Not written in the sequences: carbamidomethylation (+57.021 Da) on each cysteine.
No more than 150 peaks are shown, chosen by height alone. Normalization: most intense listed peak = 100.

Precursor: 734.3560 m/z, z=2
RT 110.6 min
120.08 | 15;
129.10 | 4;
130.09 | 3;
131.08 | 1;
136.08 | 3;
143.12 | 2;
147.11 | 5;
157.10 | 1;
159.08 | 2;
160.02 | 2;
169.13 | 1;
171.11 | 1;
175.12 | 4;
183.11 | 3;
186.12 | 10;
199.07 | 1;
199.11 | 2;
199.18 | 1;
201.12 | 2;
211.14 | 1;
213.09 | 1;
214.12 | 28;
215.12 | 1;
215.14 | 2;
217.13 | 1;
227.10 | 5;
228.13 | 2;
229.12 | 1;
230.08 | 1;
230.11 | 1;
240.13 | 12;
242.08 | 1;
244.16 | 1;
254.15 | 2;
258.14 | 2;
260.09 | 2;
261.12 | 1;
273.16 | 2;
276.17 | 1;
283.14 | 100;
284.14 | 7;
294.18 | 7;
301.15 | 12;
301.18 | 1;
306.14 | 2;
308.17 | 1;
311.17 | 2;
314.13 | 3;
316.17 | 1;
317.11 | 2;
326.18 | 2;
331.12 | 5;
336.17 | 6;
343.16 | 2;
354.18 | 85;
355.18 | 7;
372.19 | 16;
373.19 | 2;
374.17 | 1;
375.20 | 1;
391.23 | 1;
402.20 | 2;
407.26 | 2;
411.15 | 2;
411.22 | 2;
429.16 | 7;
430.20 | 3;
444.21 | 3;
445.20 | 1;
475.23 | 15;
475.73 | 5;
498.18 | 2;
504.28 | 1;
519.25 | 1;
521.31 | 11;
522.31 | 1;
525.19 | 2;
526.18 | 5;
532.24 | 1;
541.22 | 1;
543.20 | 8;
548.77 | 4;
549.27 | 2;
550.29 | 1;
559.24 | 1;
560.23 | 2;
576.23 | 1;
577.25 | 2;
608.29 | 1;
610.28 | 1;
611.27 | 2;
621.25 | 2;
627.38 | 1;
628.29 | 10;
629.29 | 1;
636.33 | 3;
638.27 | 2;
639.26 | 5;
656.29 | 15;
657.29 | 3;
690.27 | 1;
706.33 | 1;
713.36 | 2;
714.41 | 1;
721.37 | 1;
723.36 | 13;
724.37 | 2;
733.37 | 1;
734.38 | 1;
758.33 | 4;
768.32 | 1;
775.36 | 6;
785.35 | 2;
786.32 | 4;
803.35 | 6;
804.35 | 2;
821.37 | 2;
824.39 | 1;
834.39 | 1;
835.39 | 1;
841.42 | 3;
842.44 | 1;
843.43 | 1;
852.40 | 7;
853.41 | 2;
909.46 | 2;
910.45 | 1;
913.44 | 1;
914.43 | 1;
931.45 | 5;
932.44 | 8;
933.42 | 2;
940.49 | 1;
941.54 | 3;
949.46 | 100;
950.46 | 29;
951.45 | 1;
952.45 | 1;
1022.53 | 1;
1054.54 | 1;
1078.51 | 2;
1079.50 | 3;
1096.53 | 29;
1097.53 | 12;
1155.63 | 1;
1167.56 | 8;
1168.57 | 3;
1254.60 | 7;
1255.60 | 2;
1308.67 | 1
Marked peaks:
m/z 120.08: Imm-F
m/z 129.10: y1-H2O
m/z 130.09: y1-NH3
m/z 131.08: internal SA-CO
m/z 147.11: y1
m/z 159.08: internal SA
m/z 183.11: internal IS-H2O
m/z 186.12: a2
m/z 199.11: internal PE-CO
m/z 201.12: internal IS
m/z 214.12: b2
m/z 215.12: b2 M+1
m/z 227.10: internal PE
m/z 228.13: internal NL
m/z 230.08: internal DN
m/z 273.16: a3
m/z 276.17: y2-H2O
m/z 283.14: b3-H2O
m/z 284.14: b3-H2O M+1
m/z 294.18: y2
m/z 301.15: b3
m/z 306.14: internal SAF
m/z 314.13: internal PES
m/z 316.17: internal AFP
m/z 317.11: internal SDN
m/z 343.16: internal DNL
m/z 354.18: b4-H2O
m/z 355.18: b4-H2O M+1
m/z 372.19: b4
m/z 373.19: b4 M+1
m/z 374.17: internal FPE
m/z 375.20: internal NLF
m/z 407.26: y3
m/z 429.16: internal PESD
m/z 475.23: y8^2
m/z 475.73: y8^2 M+1
m/z 504.28: y4-NH3
m/z 519.25: b5
m/z 521.31: y4
m/z 522.31: y4 M+1
m/z 543.20: internal PESDN
m/z 548.77: y9^2
m/z 549.27: y9^2 M+1
m/z 636.33: y5
m/z 656.29: internal PESDNL
m/z 657.29: internal PESDNL M+1
m/z 706.33: y6-NH3
m/z 723.36: y6
m/z 724.37: y6 M+1
m/z 834.39: y7-H2O
m/z 835.39: y7-H2O M+1
m/z 852.40: y7
m/z 853.41: y7 M+1
m/z 931.45: y8-H2O
m/z 932.44: y8-NH3
m/z 949.46: y8
m/z 950.46: y8 M+1
m/z 1078.51: y9-H2O
m/z 1079.50: y9-NH3
m/z 1096.53: y9
m/z 1097.53: y9 M+1
m/z 1167.56: y10
m/z 1168.57: y10 M+1
m/z 1254.60: y11
m/z 1255.60: y11 M+1
Assignment: [+43.0058]-GISAFPESDNLFK
Confidence: confident, 99%
Close rivals: none close
Mods: carbamylation on the N-terminus; Formula: C66H98N16O22; Theoretical neutral mass: 1466.7042 Da; Error: -4.6 ppm; Protein match: Ubiquitin-conjugating enzyme E2 C (UBE2C, O00762); Location: 49-61; Species: Homo sapiens; Neutral mass: 1466.697 Da; Order not fixed by the main ion series: G1-I2

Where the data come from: The material is from Homo sapiens. Proteins were cut into peptides with trypsin. Precursors were fragmented using HCD.